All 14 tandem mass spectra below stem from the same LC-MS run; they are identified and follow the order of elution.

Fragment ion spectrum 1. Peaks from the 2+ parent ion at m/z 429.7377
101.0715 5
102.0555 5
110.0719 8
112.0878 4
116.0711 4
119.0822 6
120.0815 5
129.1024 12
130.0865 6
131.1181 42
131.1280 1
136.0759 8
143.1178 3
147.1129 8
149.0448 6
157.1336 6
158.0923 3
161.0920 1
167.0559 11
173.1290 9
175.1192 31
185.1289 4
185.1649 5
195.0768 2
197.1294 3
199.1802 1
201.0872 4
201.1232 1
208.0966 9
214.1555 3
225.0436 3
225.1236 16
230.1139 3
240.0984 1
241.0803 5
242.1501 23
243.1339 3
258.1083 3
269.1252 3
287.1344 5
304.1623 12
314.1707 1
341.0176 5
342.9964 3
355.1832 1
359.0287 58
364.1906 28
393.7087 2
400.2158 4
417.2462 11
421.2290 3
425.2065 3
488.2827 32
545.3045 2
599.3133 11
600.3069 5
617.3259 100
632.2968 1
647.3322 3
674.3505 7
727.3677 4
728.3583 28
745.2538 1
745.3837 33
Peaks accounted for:
ion	m/z
y1	175.1192
y2	304.1623
y3	417.2462
y4	488.2827
y5	617.3259
y6	745.3837
b2	242.1501
y1-17	158.0923
y2-17	287.1344
y3-17	400.2158
y5-18	599.3133
y6-18	727.3677
y6-17	728.3583
y6-18^2	364.1906
b2-17	225.1236
b4-17	425.2065
a2	214.1555
p-17^2	421.2290
int AL-28	157.1336
int AL	185.1289
int EA	201.0872
int QE-28	230.1139
int QE-18	240.0984
int LE	243.1339
int QE	258.1083
int EAL	314.1707
Imm-Q	101.0715
Imm-E	102.0555
Imm-R-17	112.0878
Possible peptides:
- LQEALER, 0.99
Chemical formula: C36H63N11O13
Intensity explained: 61%
Neutral mass: 857.461 Da

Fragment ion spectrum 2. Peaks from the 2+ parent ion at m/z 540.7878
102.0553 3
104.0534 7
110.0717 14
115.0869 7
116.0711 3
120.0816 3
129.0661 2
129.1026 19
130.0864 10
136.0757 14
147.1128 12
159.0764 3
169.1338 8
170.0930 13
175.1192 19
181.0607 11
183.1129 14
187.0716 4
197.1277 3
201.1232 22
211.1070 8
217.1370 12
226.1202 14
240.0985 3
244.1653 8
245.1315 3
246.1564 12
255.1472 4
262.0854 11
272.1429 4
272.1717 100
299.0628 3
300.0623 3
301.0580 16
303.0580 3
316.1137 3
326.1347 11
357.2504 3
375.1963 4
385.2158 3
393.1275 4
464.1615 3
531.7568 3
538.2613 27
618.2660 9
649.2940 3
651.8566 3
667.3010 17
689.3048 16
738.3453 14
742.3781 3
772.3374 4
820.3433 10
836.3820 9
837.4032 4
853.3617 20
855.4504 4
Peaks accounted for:
ion	m/z
y1	147.1128
y2	244.1653
y7	855.4504
b2	226.1202
b7	837.4032
y1-18	129.1026
y1-17	130.0864
Imm-H	110.0717
Imm-F	120.0816
Possible peptides:
- QPHNGFRPK, 0.90
Chemical formula: C48H73N17O12
Intensity explained: 15%
Neutral mass: 1079.561 Da
Looks chimeric with: NM[+15.9949]MAAC[+57.0215]DPR, 2+, precursor 541.22. Ions: y1 175.1192, b2 262.0854, y2 272.1717, b3 393.1275, b4 464.1615, y5 618.2660, y6 689.3048, y7 820.3433

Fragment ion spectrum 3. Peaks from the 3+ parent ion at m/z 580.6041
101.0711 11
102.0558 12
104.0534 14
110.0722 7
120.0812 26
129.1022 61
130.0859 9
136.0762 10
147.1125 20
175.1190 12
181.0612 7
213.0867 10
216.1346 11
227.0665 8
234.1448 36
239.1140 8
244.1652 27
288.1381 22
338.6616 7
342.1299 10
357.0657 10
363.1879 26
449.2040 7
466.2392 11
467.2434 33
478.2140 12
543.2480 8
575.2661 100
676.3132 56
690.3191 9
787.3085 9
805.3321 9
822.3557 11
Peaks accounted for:
ion	m/z
y1	147.1125
y2	234.1448
y3	363.1879
y4	478.2140
y5	575.2661
y5^2	288.1381
y6	676.3132
y6^2	338.6616
y1-18	129.1022
y1-17	130.0859
y2-18	216.1346
b2-18	227.0665
b5-18	543.2480
b7-18	805.3321
a1	102.0558
int PD	213.0867
int PDE	342.1299
Imm-Q	101.0711
Imm-F	120.0812
Possible peptides:
- EDSKTFDQLTPDESK, 0.90
Chemical formula: C73H114N18O31
Intensity explained: 72%
Neutral mass: 1738.790 Da

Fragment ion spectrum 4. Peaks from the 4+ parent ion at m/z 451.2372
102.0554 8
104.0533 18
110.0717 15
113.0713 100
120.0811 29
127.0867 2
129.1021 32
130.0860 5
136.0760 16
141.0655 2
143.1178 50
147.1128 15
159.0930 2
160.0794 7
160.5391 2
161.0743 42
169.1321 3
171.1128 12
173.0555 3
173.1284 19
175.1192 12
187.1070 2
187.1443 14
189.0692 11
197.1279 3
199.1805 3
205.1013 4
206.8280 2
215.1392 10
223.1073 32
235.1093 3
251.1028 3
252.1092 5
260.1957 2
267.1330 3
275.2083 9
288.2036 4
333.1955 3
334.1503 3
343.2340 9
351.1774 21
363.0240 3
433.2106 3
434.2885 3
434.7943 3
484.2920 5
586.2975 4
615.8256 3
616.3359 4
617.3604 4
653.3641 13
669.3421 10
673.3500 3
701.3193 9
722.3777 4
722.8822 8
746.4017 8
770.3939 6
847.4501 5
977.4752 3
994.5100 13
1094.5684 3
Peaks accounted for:
ion	m/z
y1	147.1128
y2	275.2083
y5	617.3604
y6	746.4017
y7	847.4501
y8	994.5100
y10^2	615.8256
y12^2	722.3777
b2	189.0692
y1-18	129.1021
y1-17	130.0860
a2	161.0743
int VNH	351.1774
Imm-E	102.0554
Imm-M	104.0533
Imm-H	110.0717
Imm-F	120.0811
Possible peptides:
- GMGLVNHVFTEDNLKK, 0.99
Chemical formula: C79H128N22O24S
Intensity explained: 37%
Neutral mass: 1800.920 Da

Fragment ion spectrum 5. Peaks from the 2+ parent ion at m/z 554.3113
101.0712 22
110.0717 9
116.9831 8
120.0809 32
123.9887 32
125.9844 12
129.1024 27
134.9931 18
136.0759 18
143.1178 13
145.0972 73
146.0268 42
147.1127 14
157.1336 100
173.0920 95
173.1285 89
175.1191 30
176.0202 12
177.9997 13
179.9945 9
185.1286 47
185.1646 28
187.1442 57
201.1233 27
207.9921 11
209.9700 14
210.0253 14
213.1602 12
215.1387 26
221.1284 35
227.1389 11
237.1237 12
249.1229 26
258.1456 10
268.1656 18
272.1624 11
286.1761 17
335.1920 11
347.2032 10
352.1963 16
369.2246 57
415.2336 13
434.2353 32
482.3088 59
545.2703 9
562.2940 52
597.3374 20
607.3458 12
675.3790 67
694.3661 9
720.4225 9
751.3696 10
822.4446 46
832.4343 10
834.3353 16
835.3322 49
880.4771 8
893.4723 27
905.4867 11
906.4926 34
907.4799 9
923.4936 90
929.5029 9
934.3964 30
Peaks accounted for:
ion	m/z
y1	175.1191
y3	347.2032
y4	434.2353
y5	562.2940
y6	675.3790
y7	822.4446
y8	923.4936
b2	185.1286
b3	286.1761
y5-17	545.2703
y8-18	905.4867
b3-18	268.1656
b4-18	415.2336
a2	157.1336
Imm-Q	101.0712
Imm-F	120.0809
Possible peptides:
- AITFLQSATR, 0.99
Chemical formula: C49H82N14O15
Intensity explained: 34%
Neutral mass: 1106.608 Da

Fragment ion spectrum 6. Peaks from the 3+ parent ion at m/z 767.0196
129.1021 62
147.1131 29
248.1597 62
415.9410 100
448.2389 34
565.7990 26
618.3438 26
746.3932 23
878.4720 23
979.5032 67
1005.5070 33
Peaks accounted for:
ion	m/z
y1	147.1131
y2	248.1597
y4	448.2389
y6	618.3438
y7	746.3932
y10	1005.5070
y1-18	129.1021
Possible peptides:
- TKSDMMEENIDTSAQAVAETK, 0.90
Chemical formula: C92H155N25O39S2
Intensity explained: 55%
Neutral mass: 2298.037 Da

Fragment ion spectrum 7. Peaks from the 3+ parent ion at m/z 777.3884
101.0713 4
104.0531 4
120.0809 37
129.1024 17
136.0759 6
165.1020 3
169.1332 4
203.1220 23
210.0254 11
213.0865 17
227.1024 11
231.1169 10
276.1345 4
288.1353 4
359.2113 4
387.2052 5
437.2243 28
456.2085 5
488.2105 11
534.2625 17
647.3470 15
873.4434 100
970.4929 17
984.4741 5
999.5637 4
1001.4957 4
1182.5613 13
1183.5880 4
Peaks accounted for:
ion	m/z
y6	534.2625
y7	647.3470
y9	873.4434
y9^2	437.2243
y10	1001.4957
b2	231.1169
b3	288.1353
b4	387.2052
b10	970.4929
b12	1182.5613
y10-17	984.4741
a2	203.1220
a4	359.2113
int DP	213.0865
int PE	227.1024
int FQ	276.1345
int PVGSD	456.2085
int PDFQ	488.2105
Imm-Q	101.0713
Imm-M	104.0531
Imm-F	120.0809
Possible peptides:
- MVGVKPVGSDPDFQPELSGAGSR, 0.90
Chemical formula: C100H160N28O34S
Intensity explained: 88%
Neutral mass: 2329.143 Da

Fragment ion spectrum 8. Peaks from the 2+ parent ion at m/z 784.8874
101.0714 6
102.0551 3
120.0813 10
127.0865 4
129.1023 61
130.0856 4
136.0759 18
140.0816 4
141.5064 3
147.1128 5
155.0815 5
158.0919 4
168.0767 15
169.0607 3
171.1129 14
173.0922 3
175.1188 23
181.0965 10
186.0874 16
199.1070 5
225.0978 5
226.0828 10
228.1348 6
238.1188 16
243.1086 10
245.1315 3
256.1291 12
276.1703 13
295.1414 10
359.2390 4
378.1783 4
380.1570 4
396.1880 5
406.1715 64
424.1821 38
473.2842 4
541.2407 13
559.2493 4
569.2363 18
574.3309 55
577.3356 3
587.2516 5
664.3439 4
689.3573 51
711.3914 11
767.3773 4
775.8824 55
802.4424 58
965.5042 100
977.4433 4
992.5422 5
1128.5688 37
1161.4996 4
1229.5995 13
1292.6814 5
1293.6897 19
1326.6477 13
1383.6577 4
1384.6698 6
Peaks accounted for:
ion	m/z
y1	175.1188
y3	359.2390
y4	473.2842
y5	574.3309
y6	689.3573
y7	802.4424
y8	965.5042
y9	1128.5688
b2	186.0874
b3	243.1086
b2-18	168.0767
b2-17	169.0607
b3-18	225.0978
b3-17	226.0828
b5-17	424.1821
b6-17	587.2516
b9-18	977.4433
a1	101.0714
a2	158.0919
p-18^2	775.8824
int GP-28	127.0865
int GP	155.0815
int PT-28	171.1129
int PT-18	181.0965
int PT	199.1070
int GPT-18	238.1188
int GPT	256.1291
Imm-Y	136.0759
Possible peptides:
- QGGPTYYIDTNALR, 0.99
Chemical formula: C69H105N19O23
Intensity explained: 64%
Neutral mass: 1567.760 Da

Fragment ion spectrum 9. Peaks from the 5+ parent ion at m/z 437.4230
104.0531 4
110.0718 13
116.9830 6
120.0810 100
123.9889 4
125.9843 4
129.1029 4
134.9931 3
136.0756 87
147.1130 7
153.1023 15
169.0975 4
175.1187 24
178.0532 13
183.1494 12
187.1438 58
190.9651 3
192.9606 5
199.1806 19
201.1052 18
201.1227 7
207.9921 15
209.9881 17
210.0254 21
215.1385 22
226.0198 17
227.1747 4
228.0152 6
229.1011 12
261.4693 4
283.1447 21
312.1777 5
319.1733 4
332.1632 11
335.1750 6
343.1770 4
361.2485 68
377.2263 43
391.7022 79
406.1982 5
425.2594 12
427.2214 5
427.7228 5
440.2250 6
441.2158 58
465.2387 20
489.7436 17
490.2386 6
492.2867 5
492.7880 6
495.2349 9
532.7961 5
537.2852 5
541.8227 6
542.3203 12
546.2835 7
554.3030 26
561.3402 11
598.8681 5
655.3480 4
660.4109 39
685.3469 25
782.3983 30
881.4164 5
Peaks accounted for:
ion	m/z
y1	175.1187
y2	312.1777
y3	425.2594
y4	554.3030
y5	685.3469
y5^2	343.1770
y6	782.3983
y6^2	391.7022
y6^3	261.4693
y7^2	465.2387
b4	495.2349
b6^2	332.1632
b8	881.4164
b8^2	441.2158
b9^2	489.7436
b10^2	546.2835
y4-17	537.2852
int PA	169.0975
int PM-28	201.1052
int PM	229.1011
Imm-M	104.0531
Imm-H	110.0718
Imm-F	120.0810
Imm-Y	136.0756
Possible peptides:
- NKDHPAFAPLYFPMELHR, 0.99
Chemical formula: C102H147N27O25S
Intensity explained: 53%
Neutral mass: 2182.079 Da

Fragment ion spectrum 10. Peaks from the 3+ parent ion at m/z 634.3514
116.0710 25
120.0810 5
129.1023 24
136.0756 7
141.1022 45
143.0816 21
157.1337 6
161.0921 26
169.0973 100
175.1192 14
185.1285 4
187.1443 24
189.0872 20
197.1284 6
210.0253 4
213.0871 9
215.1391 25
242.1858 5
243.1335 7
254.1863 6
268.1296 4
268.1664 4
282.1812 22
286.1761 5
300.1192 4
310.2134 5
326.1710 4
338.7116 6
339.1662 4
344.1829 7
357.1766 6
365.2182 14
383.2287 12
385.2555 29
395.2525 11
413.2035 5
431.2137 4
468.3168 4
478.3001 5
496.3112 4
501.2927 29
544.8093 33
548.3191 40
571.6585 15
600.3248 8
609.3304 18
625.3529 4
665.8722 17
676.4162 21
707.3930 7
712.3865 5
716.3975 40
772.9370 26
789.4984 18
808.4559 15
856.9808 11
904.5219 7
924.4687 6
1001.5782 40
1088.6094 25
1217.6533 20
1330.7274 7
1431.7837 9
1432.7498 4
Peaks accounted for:
ion	m/z
y1	175.1192
y3	385.2555
y4	548.3191
y5	676.4162
y5^2	338.7116
y6	789.4984
y6^2	395.2525
y7	904.5219
y8	1001.5782
y8^2	501.2927
y9	1088.6094
y9^2	544.8093
y10	1217.6533
y10^2	609.3304
y11	1330.7274
y11^2	665.8722
y12	1431.7837
y12^2	716.3975
y13^2	772.9370
y14^2	808.4559
y15^2	856.9808
y15^3	571.6585
b2	189.0872
b4	357.1766
y10-18^2	600.3248
y12-18^2	707.3930
b3-18	268.1296
b4-18	339.1662
a2	161.0921
int PA-28	141.1022
int AI-28	157.1337
int PA	169.0973
int AI	185.1285
int IT-28	187.1443
int IT-18	197.1284
int PD	213.0871
int IT	215.1391
int IK	242.1858
int LE	243.1335
int AIT-18	268.1664
int PAI	282.1812
int AIT	286.1761
int SPD	300.1192
int PDI	326.1710
int TLE	344.1829
int TPAI	383.2287
int SPDI	413.2035
int TLES	431.2137
int PAITL	496.3112
int PAITLE	625.3529
Imm-Y	136.0756
Possible peptides:
- STPAITLESPDIKYPLR, 0.99
Chemical formula: C86H141N21O27
Intensity explained: 87%
Neutral mass: 1900.032 Da

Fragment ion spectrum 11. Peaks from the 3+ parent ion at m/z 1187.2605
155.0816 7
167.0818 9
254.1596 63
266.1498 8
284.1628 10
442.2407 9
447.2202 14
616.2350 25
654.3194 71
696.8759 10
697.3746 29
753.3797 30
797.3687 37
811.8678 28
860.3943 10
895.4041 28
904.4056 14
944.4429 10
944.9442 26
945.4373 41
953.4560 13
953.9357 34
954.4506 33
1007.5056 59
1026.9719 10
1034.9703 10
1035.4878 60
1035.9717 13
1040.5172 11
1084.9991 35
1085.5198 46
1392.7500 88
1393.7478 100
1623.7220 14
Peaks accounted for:
ion	m/z
y4	442.2407
y6	654.3194
y7	753.3797
y10	1040.5172
y14	1392.7500
y14^2	696.8759
b2	254.1596
b6	797.3687
b8	1007.5056
b14^2	811.8678
b15^2	860.3943
b17^2	953.4560
b18^2	1034.9703
b16-17^2	895.4041
b17-18^2	944.4429
b17-17^2	944.9442
int PG	155.0816
int PSVY	447.2202
int PGMSEN	616.2350
y14 isotope	1393.7478
Possible peptides:
- RPHDYQPLPGMSENPSVYVPGVVSTVVPDSAHK, 0.90
Chemical formula: C158H243N43O49S
Intensity explained: 64%
Neutral mass: 3558.760 Da

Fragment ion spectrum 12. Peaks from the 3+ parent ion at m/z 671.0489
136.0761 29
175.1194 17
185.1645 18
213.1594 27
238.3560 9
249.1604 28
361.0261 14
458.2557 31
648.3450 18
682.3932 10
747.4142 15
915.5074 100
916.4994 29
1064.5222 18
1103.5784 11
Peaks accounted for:
ion	m/z
y1	175.1194
y5	648.3450
y6	747.4142
y8	915.5074
y8^2	458.2557
y10	1103.5784
b2	213.1594
b7	682.3932
a2	185.1645
Possible peptides:
- LVIGQNGILSTPAVSC[+57.0215]IIR, 0.90
Chemical formula: C88H155N25O26S
Intensity explained: 66%
Neutral mass: 2010.125 Da

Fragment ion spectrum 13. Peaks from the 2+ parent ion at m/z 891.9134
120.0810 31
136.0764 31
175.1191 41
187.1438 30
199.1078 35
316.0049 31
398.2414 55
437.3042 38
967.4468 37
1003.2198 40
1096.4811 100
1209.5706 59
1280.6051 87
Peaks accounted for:
ion	m/z
y1	175.1191
y8	967.4468
y9	1096.4811
y10	1209.5706
y11	1280.6051
Possible peptides:
- DTSGAAALEMMSQAMIR, 0.90
Chemical formula: C71H123N21O26S3
Intensity explained: 53%
Neutral mass: 1781.812 Da

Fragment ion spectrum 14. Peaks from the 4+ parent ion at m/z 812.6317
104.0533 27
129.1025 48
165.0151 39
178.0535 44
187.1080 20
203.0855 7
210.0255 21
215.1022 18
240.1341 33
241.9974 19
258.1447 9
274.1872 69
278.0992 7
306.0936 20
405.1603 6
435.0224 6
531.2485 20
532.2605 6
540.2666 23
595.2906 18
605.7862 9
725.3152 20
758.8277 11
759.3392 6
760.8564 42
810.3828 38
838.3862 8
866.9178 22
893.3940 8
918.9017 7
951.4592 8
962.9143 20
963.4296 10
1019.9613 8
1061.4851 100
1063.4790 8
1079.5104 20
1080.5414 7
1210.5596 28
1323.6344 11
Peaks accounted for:
ion	m/z
y2	274.1872
y8	893.3940
y10	1061.4851
y10^2	531.2485
y11^2	595.2906
b2	215.1022
b7	838.3862
b8	951.4592
b9^2	540.2666
a2	187.1080
int EK-18	240.1341
int EK	258.1447
Imm-M	104.0533
Possible peptides:
- DVMQNHLLQM[+15.9949]LC[+57.0215]LVAM[+15.9949]EKPASTNSDDVR, 0.85
Chemical formula: C133H223N39O47S4
Intensity explained: 42%
Neutral mass: 3246.498 Da

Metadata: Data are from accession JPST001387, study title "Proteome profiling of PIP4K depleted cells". Material from Homo sapiens was analysed. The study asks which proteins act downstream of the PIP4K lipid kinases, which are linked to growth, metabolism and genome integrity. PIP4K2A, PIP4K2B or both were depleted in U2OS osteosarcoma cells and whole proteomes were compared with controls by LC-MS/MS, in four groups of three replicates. Sample conditions: strain: U2OS; material: cells. Peptides were generated by digestion with trypsin. The mass spectrometer was Q Exactive.